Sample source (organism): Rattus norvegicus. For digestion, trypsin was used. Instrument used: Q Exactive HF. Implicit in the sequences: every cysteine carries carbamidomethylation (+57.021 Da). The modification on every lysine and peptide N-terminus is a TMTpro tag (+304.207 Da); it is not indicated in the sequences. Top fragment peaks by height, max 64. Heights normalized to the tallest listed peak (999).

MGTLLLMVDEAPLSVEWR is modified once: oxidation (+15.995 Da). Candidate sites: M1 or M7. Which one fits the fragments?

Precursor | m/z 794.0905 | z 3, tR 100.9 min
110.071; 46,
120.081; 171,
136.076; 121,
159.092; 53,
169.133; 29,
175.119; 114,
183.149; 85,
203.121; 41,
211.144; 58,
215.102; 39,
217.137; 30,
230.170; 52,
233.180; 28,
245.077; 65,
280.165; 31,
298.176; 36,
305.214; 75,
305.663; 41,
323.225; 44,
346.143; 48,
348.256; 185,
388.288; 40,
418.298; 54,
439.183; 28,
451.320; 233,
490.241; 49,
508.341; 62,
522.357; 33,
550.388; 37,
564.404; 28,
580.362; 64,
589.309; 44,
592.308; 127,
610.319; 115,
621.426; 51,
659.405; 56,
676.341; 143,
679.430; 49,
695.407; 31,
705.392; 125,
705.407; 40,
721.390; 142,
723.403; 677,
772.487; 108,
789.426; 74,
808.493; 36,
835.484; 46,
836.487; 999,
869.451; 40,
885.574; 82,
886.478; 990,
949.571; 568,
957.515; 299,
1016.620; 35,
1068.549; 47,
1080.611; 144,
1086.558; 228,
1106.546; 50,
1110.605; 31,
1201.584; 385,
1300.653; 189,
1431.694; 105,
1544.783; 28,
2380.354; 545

The ions b4 at 723.403, b5 at 836.487 and b6 at 949.571 fit M1 and not M7. The modification is located at M1, i.e. M[+15.9949]GTLLLMVDEAPLSVEWR.

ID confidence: 99%
Peak annotations:
- 836.49: b5
- 886.48: y7
- 723.40: b4
- 949.57: b6
- 1201.58: y10
- 957.52: y8
- 1086.56: y9
- 1300.65: y11
- 1080.61: b7
- 676.34: y5
- 592.31: b3-18
- 705.39: b4-18
- 610.32: b3
- 175.12: y1
- 772.49: b5-64
- 1431.69: y12
- 183.15: internal PL-28
- 885.57: b6-64
- 305.21: whole tag
- 789.43: y6
- 245.08: internal DE
- 211.14: internal PL
- 659.41: b4-64
- 159.09: imm. W
- 490.24: y3
- 346.14: internal MVD
- 1068.55: y9-18
- 589.31: y4
- 869.45: y7-17
- 215.10: internal VD
- 808.49: a5
- 298.18: internal PLS
- 1016.62: b7-64
- 280.17: internal PLS-18
- 695.41: a4
- 1544.78: y13